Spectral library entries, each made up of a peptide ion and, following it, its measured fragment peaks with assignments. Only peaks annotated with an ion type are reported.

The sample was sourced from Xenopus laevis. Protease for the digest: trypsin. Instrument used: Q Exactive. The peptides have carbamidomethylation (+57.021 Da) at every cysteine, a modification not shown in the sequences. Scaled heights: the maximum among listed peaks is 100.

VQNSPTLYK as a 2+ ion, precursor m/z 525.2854
86.0971|3.0 L/I immonium
129.1030|3.1 y1-H2O
130.0860|4.4 y1-NH3
136.0760|5.7 Y immonium
147.1130|21.0 y1
200.1400|8.6 a2
211.1080|42.3 b2-NH3
228.1340|66.7 b2
243.1090|4.0 QN internal
294.1800|2.7 PTL-H2O internal
310.1760|29.4 y2
312.1890|2.9 PTL internal
342.1790|5.1 b3
423.2620|7.4 y3
466.7460|41.2 y8-H2O^2
621.3610|46.6 y5
708.3920|19.4 y6
805.4080|9.1 y7-NH3
822.4350|100.0 y7
933.4680|25.2 y8-NH3
Match probability: 99%

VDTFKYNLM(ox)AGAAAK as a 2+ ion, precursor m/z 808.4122
120.0810|10.3 F immonium
129.1020|87.2 y1-H2O
130.0860|14.3 y1-NH3
147.1130|38.5 y1
215.1030|25.0 b2
218.1500|34.6 y2
276.1710|25.3 FK internal
289.1870|27.9 y3
298.1390|27.5 b3-H2O
316.1500|54.1 b3
360.2240|8.3 y4
417.2480|13.4 y5
435.2240|13.0 a4
445.2080|18.5 b4-H2O
463.2180|11.0 b4
488.2830|21.6 y6
545.3040|10.6 y11-CH4SO^2
571.3200|13.0 y7-CH4SO
577.3060|30.3 y11^2
591.3130|9.2 b5
628.8030|9.7 b11^2
635.3180|16.8 y7
650.8400|15.6 y12^2
669.3640|17.2 y13-CH4SO^2
684.4050|8.9 y8-CH4SO
701.3630|32.0 y13^2
736.3670|9.1 b6-H2O
748.4010|14.1 y8
754.3760|24.4 b6
758.8800|12.1 y14^2
776.4120|100.0 precursor-CH4SO^2
798.4460|25.2 y9-CH4SO
862.4450|34.3 y9
961.5100|47.4 y10-CH4SO
981.5130|9.4 b8
1025.5100|67.7 y10
1089.6000|15.7 y11-CH4SO
1153.6000|25.4 y11
Match probability: 99%